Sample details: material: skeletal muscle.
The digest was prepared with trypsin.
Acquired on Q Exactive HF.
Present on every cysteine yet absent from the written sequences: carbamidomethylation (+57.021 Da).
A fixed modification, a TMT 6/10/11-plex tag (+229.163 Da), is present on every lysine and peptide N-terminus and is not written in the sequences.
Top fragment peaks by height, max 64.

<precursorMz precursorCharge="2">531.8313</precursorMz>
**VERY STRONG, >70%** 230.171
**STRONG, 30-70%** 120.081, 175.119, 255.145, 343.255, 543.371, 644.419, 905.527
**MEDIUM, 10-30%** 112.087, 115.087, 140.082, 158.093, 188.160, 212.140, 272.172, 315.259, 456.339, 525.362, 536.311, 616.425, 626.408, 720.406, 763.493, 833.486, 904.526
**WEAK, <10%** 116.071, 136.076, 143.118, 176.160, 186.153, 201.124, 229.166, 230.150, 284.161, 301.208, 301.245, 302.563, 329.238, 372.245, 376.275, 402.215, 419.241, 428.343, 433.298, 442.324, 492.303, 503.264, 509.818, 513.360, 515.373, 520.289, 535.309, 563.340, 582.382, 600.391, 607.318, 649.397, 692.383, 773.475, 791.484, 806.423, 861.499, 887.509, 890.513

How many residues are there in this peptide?
It has 7 residues.

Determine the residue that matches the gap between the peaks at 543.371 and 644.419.
The step is 101.048; threonine (T) has residue mass 101.048 and matches it.

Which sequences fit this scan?
1. LLSTFPR (99%)

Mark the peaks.
175.12 y1+, 272.17 y2+, 419.24 y3+, 520.29 y4+, 607.32 y5+, 720.41 y6+, 343.26 b1+, 456.34 b2+, 543.37 b3+, 644.42 b4+, 791.48 b5+, 158.09 y1-NH3+, 255.15 y2-NH3+, 402.22 y3-NH3+, 503.26 y4-NH3+, 525.36 b3-H2O+, 626.41 b4-H2O+, 773.48 b5-H2O+, 315.26 a1+, 428.34 a2+, 515.37 a3+, 616.43 a4+, 763.49 a5+, 201.12 int. LS, 112.09 imm R-NH3, 120.08 imm F, 230.17 tag ion

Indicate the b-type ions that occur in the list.
b1, b2, b3, b4 and b5.

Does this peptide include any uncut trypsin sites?
Zero missed sites.